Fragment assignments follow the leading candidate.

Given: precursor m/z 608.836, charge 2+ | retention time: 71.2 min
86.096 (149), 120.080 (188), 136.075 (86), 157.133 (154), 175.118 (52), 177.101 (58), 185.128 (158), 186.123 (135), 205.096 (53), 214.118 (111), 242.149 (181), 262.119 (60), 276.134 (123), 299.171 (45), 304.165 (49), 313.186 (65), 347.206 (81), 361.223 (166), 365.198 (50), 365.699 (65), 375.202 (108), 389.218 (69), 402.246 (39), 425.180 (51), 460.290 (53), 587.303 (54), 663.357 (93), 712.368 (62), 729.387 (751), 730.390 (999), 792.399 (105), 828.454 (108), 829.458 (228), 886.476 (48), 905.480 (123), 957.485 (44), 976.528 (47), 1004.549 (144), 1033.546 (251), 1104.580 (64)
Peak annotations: y1 +R = 175.118; y3 +NL = 402.246; y6 +PTE = 729.387; y6^2 = 365.198; y7 +V = 828.454; b2 +LA = 185.128; b3 +G = 242.149; b4 +F = 389.218; y6-NH3 = 712.368; a2 = 157.133; a4 = 361.223; internal AGF = 276.134; internal GFV = 304.165; internal AGFV = 375.202; imm. L/I = 86.096; imm. F = 120.080
ID: LAGFVPTENLR
Estimated probability: 99%
Next best: none
Matched intensity: 44%
Bonds covered: 6 of 10
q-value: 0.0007
Protein match: ABC transporter E family member 2 (ABCE2, Q8LPJ4)
Peptide ends: one end was not made by the enzyme

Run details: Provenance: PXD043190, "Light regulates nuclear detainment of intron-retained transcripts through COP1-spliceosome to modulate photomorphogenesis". Sample organism: Arabidopsis thaliana. Enzyme: trypsin. MS/MS on Orbitrap Fusion, fragmentation by HCD.